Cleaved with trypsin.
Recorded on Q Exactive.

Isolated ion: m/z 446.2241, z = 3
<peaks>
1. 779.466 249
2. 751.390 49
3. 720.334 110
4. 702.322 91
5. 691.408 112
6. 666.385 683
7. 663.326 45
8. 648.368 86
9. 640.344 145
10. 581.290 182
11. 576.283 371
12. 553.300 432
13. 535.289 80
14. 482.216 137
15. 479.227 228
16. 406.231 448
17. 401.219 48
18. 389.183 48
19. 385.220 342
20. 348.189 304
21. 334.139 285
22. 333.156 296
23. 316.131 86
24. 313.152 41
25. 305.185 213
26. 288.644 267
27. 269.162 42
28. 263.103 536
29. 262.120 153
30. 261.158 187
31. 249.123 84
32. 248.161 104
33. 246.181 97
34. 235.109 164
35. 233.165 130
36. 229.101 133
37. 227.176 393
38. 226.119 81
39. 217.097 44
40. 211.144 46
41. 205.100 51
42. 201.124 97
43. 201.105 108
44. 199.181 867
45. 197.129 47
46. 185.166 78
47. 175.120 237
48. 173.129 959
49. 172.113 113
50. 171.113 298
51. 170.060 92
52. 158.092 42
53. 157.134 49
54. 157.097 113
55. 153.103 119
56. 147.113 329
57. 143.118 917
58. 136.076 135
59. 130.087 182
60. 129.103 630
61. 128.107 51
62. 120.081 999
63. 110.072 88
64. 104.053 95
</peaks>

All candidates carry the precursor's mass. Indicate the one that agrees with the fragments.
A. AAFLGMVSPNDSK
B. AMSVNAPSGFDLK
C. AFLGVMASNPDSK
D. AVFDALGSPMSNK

D, peptide AVFDALGSPMSNK.

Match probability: 99%
Annotation: 147.113 -> y1, 261.158 -> y2, 348.189 -> y3, 479.227 -> y4, 576.283 -> y5, 288.644 -> y5²⁺, 720.334 -> y7, 171.113 -> b2, 129.103 -> y1-H2O, 130.087 -> y1-NH3, 702.322 -> y7-H2O, 153.103 -> b2-H2O, 143.118 -> a2, 316.131 -> internal-SPM, 334.139 -> internal-FDA, 104.053 -> Imm-M, 120.081 -> Imm-F